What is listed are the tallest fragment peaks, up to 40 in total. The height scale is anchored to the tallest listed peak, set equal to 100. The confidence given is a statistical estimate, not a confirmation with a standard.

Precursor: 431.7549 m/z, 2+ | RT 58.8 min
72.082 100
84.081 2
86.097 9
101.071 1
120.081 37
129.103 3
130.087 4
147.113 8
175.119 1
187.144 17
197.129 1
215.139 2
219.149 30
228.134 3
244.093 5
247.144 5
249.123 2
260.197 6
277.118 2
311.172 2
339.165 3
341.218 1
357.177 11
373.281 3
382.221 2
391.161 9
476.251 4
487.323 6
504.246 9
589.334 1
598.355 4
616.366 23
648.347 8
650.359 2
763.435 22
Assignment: VFENLIK, very high, 99%
Modifications: none; Elemental formula: C41H67N9O11; Precursor error: -0.9 ppm; Intensity explained: 88%; Cleavages seen: 6 of 6; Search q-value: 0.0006; Observed mass: 861.495 Da; Stretches of unproven order: none
Fragment matches:
72.082 100 Imm-V
84.081 2 Imm-K-17
86.097 9 Imm-L/I
101.071 1 unknown
120.081 37 Imm-F
129.103 3 y1-18
130.087 4 y1-17
147.113 8 y1
175.119 1 unknown
187.144 17 unknown
197.129 1 unknown
215.139 2 unknown
219.149 30 a2
228.134 3 int NL
244.093 5 int EN
247.144 5 b2
249.123 2 int FE-28
260.197 6 y2
277.118 2 int FE
311.172 2 unknown
339.165 3 int ENL-18
341.218 1 int NLI
357.177 11 int ENL
373.281 3 y3
382.221 2 y6^2
391.161 9 int FEN
476.251 4 unknown
487.323 6 y4
504.246 9 int FENL
589.334 1 unknown
598.355 4 y5-18
616.366 23 y5
648.347 8 unknown
650.359 2 unknown
763.435 22 y6

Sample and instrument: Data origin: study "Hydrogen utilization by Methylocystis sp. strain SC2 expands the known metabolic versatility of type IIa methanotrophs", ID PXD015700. The sample was obtained from Methylocystis hydrogenophila. The sample: strain: SC2; material: cells. enzyme=trypsin. The instrument was Q Exactive.